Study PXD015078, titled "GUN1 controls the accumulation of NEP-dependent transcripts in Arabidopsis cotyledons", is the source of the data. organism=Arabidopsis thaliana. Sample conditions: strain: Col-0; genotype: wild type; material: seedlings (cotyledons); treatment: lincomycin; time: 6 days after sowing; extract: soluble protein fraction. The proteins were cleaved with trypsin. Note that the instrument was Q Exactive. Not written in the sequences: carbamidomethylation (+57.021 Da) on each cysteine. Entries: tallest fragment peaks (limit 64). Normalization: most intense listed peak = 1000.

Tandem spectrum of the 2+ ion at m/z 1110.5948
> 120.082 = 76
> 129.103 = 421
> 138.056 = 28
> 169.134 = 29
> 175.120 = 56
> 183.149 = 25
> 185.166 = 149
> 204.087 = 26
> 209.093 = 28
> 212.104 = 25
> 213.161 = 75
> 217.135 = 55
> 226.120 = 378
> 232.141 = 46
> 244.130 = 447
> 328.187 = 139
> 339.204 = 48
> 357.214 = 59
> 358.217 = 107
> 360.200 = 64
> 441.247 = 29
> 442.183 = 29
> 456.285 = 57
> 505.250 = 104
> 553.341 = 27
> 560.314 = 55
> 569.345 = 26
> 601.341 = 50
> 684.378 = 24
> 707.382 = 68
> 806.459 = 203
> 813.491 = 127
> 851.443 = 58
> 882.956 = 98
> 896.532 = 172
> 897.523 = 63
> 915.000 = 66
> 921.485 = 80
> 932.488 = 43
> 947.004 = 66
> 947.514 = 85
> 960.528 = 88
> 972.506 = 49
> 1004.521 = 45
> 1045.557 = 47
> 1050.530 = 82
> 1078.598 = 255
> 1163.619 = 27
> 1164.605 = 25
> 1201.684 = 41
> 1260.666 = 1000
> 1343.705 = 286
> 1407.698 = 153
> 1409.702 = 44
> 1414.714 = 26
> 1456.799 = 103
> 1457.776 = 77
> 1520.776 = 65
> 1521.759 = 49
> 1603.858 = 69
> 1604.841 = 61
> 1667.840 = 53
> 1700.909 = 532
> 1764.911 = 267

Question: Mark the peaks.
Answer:
* 175.12 = y1 +R
* 232.14 = y2 +G
* 360.20 = y3 +Q
* 560.31 = y5 +SI
* 707.38 = y6 +F
* 806.46 = y7 +V
* 921.49 = y8 +D
* 1050.53 = y9 +E
* 1163.62 = y10 +I
* 1260.67 = y11 +P
* 1407.70 = y12 +M(+15.99)
* 1520.78 = y13 +L
* 1667.84 = y14 +F
* 1764.91 = y15 +P
* 882.96 = y15++
* 947.00 = y16++ +K
* 1004.52 = y17++ +D
* 213.16 = b2 +VL
* 328.19 = b3 +D
* 456.29 = b4 +K
* 553.34 = b5 +P
* 813.49 = b7 +FL
* 960.53 = b8 +M(+15.99)
* 1414.71 = b12
* 1343.71 = y12-CH4SO
* 1603.86 = y14-CH4SO
* 1700.91 = y15-CH4SO
* 915.00 = y16-CH4SO++
* 896.53 = b8-CH4SO
* 185.17 = a2
* 1078.60 = parent-CH4SO++
* 244.13 = internal DK
* 357.21 = internal LDK
* 358.22 = internal PFL
* 505.25 = internal PFLM(+15.99)
* 120.08 = imm(F)
* 947.51 = y16++ M+1

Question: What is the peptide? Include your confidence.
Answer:
1. VLDKPFLM(+15.99)PIEDVFSIQGR: 99%